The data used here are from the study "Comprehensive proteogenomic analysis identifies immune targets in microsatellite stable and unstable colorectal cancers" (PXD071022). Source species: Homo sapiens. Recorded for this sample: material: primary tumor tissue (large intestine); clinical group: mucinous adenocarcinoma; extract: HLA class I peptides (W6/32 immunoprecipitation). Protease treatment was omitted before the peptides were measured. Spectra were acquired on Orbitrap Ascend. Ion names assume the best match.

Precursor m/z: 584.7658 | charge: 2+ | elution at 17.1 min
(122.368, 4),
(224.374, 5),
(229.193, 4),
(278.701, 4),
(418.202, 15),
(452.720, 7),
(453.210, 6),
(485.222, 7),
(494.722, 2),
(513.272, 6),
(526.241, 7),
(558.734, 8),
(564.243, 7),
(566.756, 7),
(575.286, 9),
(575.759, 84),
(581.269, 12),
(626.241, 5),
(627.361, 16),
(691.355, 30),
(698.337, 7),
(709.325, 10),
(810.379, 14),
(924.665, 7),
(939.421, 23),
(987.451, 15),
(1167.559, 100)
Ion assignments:
  453.210 y_3
  581.269 y_4
  709.325 y_5
  810.379 y_6
  939.421 y_7
  987.451 b_8
  564.243 y_4-17
  485.222 b_8-18^2
  575.759 precursor-18^2
Peptide: QTETQQRDY (confidence 99%)
Share of listed intensity explained: 42%; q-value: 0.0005; Measured neutral mass: 1167.517 Da